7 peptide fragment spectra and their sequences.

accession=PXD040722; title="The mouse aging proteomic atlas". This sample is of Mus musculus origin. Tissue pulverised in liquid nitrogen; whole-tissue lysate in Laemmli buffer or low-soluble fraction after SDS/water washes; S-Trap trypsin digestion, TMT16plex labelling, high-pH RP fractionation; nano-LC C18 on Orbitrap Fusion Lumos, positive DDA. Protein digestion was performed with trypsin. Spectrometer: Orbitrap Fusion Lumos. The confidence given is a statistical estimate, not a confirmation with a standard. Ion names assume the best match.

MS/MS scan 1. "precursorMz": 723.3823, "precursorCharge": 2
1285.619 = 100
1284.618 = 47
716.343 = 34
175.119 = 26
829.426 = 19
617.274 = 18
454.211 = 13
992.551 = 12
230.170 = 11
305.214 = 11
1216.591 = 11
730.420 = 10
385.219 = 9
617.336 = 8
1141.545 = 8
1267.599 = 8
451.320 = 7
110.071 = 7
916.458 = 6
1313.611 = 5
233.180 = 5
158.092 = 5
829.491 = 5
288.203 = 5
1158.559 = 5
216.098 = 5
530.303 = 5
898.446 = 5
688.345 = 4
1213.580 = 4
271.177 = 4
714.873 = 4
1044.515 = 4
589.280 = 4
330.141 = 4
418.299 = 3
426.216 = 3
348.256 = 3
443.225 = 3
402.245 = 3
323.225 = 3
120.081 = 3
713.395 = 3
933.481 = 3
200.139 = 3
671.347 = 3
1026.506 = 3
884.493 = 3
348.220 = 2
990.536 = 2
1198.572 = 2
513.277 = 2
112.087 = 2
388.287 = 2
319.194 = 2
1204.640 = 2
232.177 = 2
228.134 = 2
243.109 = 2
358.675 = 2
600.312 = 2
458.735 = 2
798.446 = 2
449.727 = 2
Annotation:
m/z 112.09: imm. R-NH3
m/z 158.09: y1-NH3
m/z 175.12: y1
m/z 200.14: internal NL-CO
m/z 216.10: internal SQ
m/z 228.13: internal NL
m/z 243.11: internal QN
m/z 271.18: y2-NH3
m/z 288.20: y2
m/z 305.21: cleaved tag
m/z 330.14: internal SQN
m/z 385.22: y3-NH3
m/z 402.25: y3
m/z 426.22: a1
m/z 443.23: internal LSQN
m/z 454.21: b1
m/z 513.28: y4-NH3
m/z 530.30: y4
m/z 589.28: a2
m/z 600.31: y5-NH3
m/z 617.27: b2
m/z 617.34: y5
m/z 688.35: a3
m/z 713.40: y6-NH3
m/z 714.87: p-NH3++
m/z 716.34: b3
m/z 730.42: y6
m/z 829.43: b4
m/z 829.49: y7
m/z 898.45: b5-H2O
m/z 916.46: b5
m/z 992.55: y8
m/z 1026.51: b6-H2O
m/z 1044.52: b6
m/z 1158.56: b7
Best hit: [+304.2071]-C[+45.9877]YVLSQNLR
Chance of being right: 0.90
Taxon: Mus musculus; Neutral mass: 1444.750 Da

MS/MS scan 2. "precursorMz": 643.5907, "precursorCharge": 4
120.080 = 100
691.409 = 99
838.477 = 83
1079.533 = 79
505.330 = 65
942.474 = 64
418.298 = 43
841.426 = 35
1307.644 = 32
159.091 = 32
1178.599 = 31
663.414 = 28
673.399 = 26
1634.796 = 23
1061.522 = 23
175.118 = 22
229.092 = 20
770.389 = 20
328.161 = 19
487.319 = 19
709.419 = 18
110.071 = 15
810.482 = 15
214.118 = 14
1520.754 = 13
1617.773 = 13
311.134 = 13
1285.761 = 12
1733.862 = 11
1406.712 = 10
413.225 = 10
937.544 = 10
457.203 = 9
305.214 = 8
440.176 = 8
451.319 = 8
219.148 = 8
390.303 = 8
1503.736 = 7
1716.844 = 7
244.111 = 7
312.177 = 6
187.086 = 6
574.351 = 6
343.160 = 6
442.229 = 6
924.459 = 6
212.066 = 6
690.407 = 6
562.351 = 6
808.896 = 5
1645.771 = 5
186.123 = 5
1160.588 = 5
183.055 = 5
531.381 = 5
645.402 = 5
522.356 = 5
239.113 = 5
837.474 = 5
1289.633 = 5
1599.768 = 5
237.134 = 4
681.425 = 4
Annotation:
m/z 110.07: imm. H
m/z 120.08: imm. F
m/z 159.09: imm. W
m/z 175.12: y1
m/z 186.12: internal VN-CO
m/z 214.12: internal VN
m/z 229.09: internal NN
m/z 237.13: internal VH
m/z 239.11: internal HT
m/z 305.21: cleaved tag
m/z 312.18: y2
m/z 328.16: internal VNN
m/z 343.16: internal NVE
m/z 390.30: a1
m/z 413.23: y3
m/z 418.30: b1
m/z 442.23: internal NVEV
m/z 457.20: internal NNVE
m/z 487.32: b2-H2O
m/z 505.33: b2
m/z 663.41: a3
m/z 673.40: b3-H2O
m/z 691.41: b3
m/z 770.39: y6
m/z 808.90: y14-H2O++
m/z 810.48: a4
m/z 838.48: b4
m/z 841.43: y7
m/z 924.46: y8-H2O
m/z 937.54: b5
m/z 942.47: y8
m/z 1061.52: y9-H2O
m/z 1079.53: y9
m/z 1160.59: y10-H2O
m/z 1178.60: y10
m/z 1289.63: y11-H2O
m/z 1307.64: y11
m/z 1406.71: y12
m/z 1503.74: y13-NH3
m/z 1520.75: y13
m/z 1617.77: y14-NH3
m/z 1634.80: y14
m/z 1716.84: y15-NH3
m/z 1733.86: y15
Best hit: (+304.21)-ISWFVNNVEVHTAQTQTHR
Chance of being right: 0.99
Modified residues: a TMTpro tag on the N-terminus; Formula: C108[13C]7H176N32[15N]2O33; Bond coverage: 16 of 18; Neutral mass: 2570.334 Da

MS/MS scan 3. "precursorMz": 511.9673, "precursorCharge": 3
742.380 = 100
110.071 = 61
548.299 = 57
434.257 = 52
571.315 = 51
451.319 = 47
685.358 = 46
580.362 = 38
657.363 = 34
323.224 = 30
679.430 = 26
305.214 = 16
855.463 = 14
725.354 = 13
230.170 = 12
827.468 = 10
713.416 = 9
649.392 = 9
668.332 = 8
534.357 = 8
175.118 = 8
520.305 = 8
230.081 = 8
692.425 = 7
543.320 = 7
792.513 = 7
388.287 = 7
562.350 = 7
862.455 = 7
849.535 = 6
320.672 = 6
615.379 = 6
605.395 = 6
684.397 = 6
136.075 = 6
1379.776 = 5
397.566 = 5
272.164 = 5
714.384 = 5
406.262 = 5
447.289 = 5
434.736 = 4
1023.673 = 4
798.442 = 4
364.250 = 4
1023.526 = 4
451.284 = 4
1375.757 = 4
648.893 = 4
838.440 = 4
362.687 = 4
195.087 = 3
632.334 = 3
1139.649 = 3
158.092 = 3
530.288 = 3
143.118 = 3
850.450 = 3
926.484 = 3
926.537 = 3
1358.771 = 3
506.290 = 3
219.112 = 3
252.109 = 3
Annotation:
m/z 110.07: imm. H
m/z 195.09: internal HG
m/z 252.11: internal NH
m/z 305.21: cleaved tag
m/z 362.69: b4-H2O++
m/z 406.26: a1
m/z 434.26: b1
m/z 451.32: y1
m/z 506.29: p-NH3+++
m/z 520.31: a2
m/z 530.29: b2-H2O
m/z 548.30: b2
m/z 562.35: y2-H2O
m/z 580.36: y2
m/z 657.36: a3
m/z 668.33: b3-NH3
m/z 679.43: y3
m/z 685.36: b3
m/z 714.38: a4
m/z 725.35: b4-NH3
m/z 742.38: b4
m/z 792.51: y4
m/z 827.47: a5
m/z 838.44: b5-NH3
m/z 849.54: y5
m/z 855.46: b5
Best hit: (+304.21)-ENHGLVEK(+304.21)
Chance of being right: 0.99
Modified residues: a TMTpro tag on the N-terminus and a TMTpro tag on K8; Formula: C55[13C]14H114N14[15N]4O20; Bond coverage: 7 of 7; Taxon: Mus musculus; Neutral mass: 1532.880 Da

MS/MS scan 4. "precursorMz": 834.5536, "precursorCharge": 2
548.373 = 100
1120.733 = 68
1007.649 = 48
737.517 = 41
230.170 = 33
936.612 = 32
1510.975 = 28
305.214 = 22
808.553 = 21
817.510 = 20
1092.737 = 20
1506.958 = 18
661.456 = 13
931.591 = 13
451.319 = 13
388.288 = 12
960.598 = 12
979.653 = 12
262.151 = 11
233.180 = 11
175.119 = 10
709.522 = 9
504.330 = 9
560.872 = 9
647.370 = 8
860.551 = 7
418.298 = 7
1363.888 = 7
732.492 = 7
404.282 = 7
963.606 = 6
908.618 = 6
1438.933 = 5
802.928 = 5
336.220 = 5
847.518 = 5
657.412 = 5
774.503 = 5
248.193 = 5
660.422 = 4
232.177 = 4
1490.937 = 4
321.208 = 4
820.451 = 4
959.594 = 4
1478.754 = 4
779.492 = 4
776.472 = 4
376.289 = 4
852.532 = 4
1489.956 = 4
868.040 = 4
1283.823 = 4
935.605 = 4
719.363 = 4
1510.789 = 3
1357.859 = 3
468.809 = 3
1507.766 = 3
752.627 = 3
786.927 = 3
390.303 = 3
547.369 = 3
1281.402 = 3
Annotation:
m/z 305.21: cleaved tag
m/z 451.32: y1
m/z 504.33: b4++
m/z 548.37: y2
m/z 560.87: b5++
m/z 661.46: y3
m/z 709.52: a1
m/z 732.49: y4
m/z 737.52: b1
m/z 808.55: b2
m/z 860.55: y5
m/z 908.62: a3
m/z 931.59: y6
m/z 936.61: b3
m/z 979.65: a4
m/z 1007.65: b4
m/z 1092.74: a5
m/z 1120.73: b5
Best hit: (+304.21)-K(+304.21)AQALPK(+304.21)
Chance of being right: 0.99
Modified residues: a TMTpro tag on the N-terminus, a TMTpro tag on K1 and a TMTpro tag on K7; Formula: C58[13C]21H137N13[15N]6O18; Bond coverage: 6 of 6; Taxon: Mus musculus; Neutral mass: 1667.093 Da

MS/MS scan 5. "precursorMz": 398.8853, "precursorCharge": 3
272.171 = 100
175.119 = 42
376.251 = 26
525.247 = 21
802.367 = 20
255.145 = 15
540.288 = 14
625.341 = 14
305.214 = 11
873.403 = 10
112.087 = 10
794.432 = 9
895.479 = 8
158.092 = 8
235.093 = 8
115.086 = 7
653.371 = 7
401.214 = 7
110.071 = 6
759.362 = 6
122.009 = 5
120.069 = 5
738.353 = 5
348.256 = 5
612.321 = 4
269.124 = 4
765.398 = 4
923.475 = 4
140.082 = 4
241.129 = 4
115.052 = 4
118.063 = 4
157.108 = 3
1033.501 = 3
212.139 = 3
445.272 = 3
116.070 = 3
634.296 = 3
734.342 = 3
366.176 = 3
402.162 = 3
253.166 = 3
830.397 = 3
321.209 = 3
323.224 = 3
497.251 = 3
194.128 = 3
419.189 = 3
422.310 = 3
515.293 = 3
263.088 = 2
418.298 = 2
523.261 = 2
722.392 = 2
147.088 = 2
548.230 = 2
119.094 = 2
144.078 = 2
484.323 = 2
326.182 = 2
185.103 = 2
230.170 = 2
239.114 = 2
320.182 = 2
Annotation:
m/z 112.09: imm. R-NH3
m/z 157.11: y1-H2O
m/z 158.09: y1-NH3
m/z 175.12: y1
m/z 235.09: internal C[+45.9877]I-CO
m/z 255.15: y2-NH3
m/z 263.09: internal C[+45.9877]I
m/z 272.17: y2
m/z 305.21: cleaved tag
m/z 348.26: a1
m/z 376.25: b1
m/z 401.21: y3
m/z 419.19: internal C[+45.9877]IR
m/z 497.25: a2
m/z 525.25: b2
m/z 540.29: y4-NH3
m/z 548.23: internal C[+45.9877]IRE
m/z 653.37: y5-NH3
m/z 794.43: b4
m/z 802.37: y6-NH3
m/z 895.48: a5
m/z 923.48: b5
Best hit: [+304.2071]-AC[+45.9877]IREPR
Chance of being right: 0.90
Taxon: Mus musculus; Neutral mass: 1193.634 Da

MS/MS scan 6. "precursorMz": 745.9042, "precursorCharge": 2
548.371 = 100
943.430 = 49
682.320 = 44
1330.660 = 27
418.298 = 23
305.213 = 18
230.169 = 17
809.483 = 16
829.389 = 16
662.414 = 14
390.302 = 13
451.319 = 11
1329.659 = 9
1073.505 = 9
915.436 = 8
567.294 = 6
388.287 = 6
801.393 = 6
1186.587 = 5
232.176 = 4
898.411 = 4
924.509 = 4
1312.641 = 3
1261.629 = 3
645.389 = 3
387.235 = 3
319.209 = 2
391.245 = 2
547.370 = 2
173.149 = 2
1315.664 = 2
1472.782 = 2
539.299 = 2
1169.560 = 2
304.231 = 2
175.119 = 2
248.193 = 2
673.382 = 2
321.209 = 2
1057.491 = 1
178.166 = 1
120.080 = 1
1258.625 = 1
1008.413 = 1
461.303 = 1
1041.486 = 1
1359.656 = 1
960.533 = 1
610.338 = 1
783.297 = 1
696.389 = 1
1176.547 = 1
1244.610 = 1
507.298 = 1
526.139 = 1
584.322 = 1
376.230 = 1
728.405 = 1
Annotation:
m/z 120.08: imm. F
m/z 305.21: cleaved tag
m/z 390.30: a1
m/z 418.30: b1
m/z 451.32: y1
m/z 526.14: internal C[+45.9877]DFN
m/z 539.30: a2
m/z 548.37: y2
m/z 567.29: b2
m/z 645.39: y3-NH3
m/z 662.41: y3
m/z 682.32: b3
m/z 801.39: a4
m/z 809.48: y4
m/z 829.39: b4
m/z 915.44: a5
m/z 924.51: y5
m/z 943.43: b5
m/z 1073.51: y6
Best hit: [+304.2071]-LC[+45.9877]DFNPK[+304.2071]
Chance of being right: 0.90
Neutral mass: 1489.794 Da

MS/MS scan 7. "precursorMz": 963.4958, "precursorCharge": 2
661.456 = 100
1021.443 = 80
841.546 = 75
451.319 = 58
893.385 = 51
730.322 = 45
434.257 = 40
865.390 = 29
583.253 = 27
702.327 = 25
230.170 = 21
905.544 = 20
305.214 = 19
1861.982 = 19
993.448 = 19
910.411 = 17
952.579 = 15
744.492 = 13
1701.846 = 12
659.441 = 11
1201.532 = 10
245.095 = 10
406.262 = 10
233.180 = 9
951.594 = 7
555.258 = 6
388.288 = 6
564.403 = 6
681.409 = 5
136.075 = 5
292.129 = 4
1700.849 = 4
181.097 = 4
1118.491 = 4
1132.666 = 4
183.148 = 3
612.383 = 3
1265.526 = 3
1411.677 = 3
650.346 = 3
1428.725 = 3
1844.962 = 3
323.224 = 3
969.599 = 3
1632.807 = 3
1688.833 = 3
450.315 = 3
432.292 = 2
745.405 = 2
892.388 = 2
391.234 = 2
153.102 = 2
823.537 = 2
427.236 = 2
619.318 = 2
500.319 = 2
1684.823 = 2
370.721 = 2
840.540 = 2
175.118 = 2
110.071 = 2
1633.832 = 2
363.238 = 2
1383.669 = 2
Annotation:
m/z 136.08: imm. Y
m/z 245.10: internal PM[+15.9949]
m/z 292.13: internal YQ
m/z 305.21: cleaved tag
m/z 406.26: a1
m/z 434.26: b1
m/z 451.32: y1
m/z 555.26: a2
m/z 564.40: y2
m/z 583.25: b2
m/z 661.46: y3
m/z 702.33: a3
m/z 730.32: b3
m/z 744.49: y4-CH4SO
m/z 841.55: y5-CH4SO
m/z 865.39: a4
m/z 893.39: b4
m/z 905.54: y5
m/z 969.60: y6-CH4SO
m/z 993.45: a5
m/z 1021.44: b5
m/z 1118.49: b6
m/z 1132.67: y7-CH4SO
m/z 1201.53: b7-CH4SO
m/z 1265.53: b7
m/z 1411.68: b9-CH4SO
m/z 1428.73: y9-CH4SO
Best hit: [+304.2071]-EC[+45.9877]FYQPM[+15.9949]PLK[+304.2071]
Chance of being right: 0.90
Taxon: Mus musculus; Neutral mass: 1924.977 Da